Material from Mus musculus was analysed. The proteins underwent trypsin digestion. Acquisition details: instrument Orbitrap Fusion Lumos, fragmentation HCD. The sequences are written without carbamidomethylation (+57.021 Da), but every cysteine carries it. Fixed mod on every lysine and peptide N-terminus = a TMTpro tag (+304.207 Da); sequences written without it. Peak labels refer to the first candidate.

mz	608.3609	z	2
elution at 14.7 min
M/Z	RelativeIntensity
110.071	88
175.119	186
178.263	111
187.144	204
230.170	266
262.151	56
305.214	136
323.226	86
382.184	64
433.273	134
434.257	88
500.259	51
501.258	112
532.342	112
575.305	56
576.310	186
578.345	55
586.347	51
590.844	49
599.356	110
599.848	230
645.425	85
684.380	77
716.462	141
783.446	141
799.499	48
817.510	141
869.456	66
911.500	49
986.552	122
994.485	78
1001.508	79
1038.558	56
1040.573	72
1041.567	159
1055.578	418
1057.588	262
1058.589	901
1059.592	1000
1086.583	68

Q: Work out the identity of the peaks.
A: 599.848: p-NH3^2 | 175.119: y1 | 716.462: b4 | 817.510: b5 | 783.446: y7 | 305.214: intact tag | 433.273: b1 | 532.342: b2 | 599.356: p-H2O^2 | 110.071: Imm-H | 645.425: b3 | 684.380: y6 | 382.184: y3-NH3 | 262.151: y2 | 500.259: y4 | 799.499: b5-H2O

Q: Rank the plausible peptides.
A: QVLATHSR
P(correct): 99%

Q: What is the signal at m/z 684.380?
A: m/z 684.380 corresponds to y6, i.e. the last 6 residues (LATHSR), charge 1+.